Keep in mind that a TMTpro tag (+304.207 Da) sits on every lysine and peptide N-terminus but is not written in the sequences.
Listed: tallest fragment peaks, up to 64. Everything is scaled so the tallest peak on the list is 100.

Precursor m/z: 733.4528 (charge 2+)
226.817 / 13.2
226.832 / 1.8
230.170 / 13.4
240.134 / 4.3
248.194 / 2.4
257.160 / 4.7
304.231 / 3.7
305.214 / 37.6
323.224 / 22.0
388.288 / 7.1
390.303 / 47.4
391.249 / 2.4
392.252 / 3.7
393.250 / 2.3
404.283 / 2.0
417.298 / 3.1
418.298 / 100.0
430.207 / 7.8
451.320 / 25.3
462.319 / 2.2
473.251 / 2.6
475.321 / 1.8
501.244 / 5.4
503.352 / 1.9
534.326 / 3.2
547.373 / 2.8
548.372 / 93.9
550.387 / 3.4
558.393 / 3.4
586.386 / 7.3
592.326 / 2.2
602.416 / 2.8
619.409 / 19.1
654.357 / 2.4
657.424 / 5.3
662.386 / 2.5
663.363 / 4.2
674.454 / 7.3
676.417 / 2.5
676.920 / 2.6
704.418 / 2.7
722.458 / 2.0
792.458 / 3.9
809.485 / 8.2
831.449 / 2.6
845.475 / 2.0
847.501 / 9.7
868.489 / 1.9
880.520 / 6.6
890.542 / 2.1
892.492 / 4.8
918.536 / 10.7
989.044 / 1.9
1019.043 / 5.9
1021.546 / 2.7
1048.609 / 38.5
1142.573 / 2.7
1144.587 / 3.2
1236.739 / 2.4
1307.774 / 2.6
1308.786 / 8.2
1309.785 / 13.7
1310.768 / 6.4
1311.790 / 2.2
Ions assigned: internal-PAA (240.134), tag ion (305.214), a1 (390.303), b1 (418.298), internal-PAAW[+3.9949] (430.207), y1 (451.320), internal-PAAW[+3.9949]A (501.244), y2 (548.372), a3 (558.393), b3 (586.386), y3 (619.409), b4 (657.424), y4-NH3 (792.458), y4 (809.485), b5 (847.501), y5 (880.520), a6 (890.542), b6 (918.536), y7 (1048.609)
Possible identities: {"IPAAW[+3.9949]APK": "90%"}
Modified residues: oxidation to kynurenine on W5
Precursor error: -2.7 ppm
Bonds covered: 6 of 7
Observed mass: 1464.891 Da

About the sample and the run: Digested with trypsin. Spectra from Orbitrap Fusion Lumos.